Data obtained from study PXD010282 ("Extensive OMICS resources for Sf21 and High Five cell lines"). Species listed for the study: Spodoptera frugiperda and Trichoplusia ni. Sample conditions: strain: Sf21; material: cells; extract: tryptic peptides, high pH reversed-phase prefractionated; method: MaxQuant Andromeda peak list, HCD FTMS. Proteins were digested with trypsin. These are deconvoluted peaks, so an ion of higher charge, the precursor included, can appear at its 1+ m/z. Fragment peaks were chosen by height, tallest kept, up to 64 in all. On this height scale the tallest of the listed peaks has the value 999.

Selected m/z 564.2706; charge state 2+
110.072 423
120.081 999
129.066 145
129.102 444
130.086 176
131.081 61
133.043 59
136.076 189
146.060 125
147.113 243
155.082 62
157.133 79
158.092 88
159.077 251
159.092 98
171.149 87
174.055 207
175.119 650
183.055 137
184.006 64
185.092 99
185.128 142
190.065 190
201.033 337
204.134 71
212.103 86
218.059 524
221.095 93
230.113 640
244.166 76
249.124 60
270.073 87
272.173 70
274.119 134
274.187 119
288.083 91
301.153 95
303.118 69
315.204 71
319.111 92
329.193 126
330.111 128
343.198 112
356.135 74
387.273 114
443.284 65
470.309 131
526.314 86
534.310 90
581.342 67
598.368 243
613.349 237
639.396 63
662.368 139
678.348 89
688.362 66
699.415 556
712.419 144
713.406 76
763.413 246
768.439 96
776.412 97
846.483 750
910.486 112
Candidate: GC[Carbamidomethyl]FTQM[Oxidation]LVR
Certainty: 0.99
Other possibilities: none in contention
Modified residues: carbamidomethylation on C2 and oxidation on M6
Theoretical neutral mass: 1126.5263 Da
Error: +0.3 ppm
Matched intensity: 43%
Backbone bonds with an ion: 7 of 8
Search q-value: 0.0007
Protein match: Hexosyltransferase (LOC118262662, A0A2H1VJ31)
Species: Spodoptera frugiperda
Residues the ladder does not order: G1-C2
Assigned peaks:
110.072 423 unknown
120.081 999 immonium F
129.066 145 unknown
129.102 444 unknown
130.086 176 unknown
131.081 61 unknown
133.043 59 immonium C(cam)
136.076 189 unknown
146.060 125 unknown
147.113 243 unknown
155.082 62 unknown
157.133 79 unknown
158.092 88 y1-NH3+
159.077 251 unknown
159.092 98 unknown
171.149 87 unknown
174.055 207 unknown
175.119 650 y1+
183.055 137 unknown
184.006 64 unknown
185.092 99 unknown
185.128 142 unknown
190.065 190 a2+
201.033 337 unknown
204.134 71 unknown
212.103 86 unknown
218.059 524 b2+
221.095 93 unknown
230.113 640 unknown
244.166 76 unknown
249.124 60 unknown
270.073 87 unknown
272.173 70 unknown
274.119 134 unknown
274.187 119 y2+
288.083 91 unknown
301.153 95 unknown
303.118 69 unknown
315.204 71 unknown
319.111 92 unknown
329.193 126 unknown
330.111 128 unknown
343.198 112 unknown
356.135 74 unknown
387.273 114 y3+
443.284 65 unknown
470.309 131 y4-CH4SO+
526.314 86 unknown
534.310 90 y4+
581.342 67 unknown
598.368 243 y5-CH4SO+
613.349 237 unknown
639.396 63 unknown
662.368 139 y5+
678.348 89 unknown
688.362 66 unknown
699.415 556 y6-CH4SO+
712.419 144 unknown
713.406 76 unknown
763.413 246 y6+
768.439 96 unknown
776.412 97 unknown
846.483 750 y7-CH4SO+
910.486 112 y7+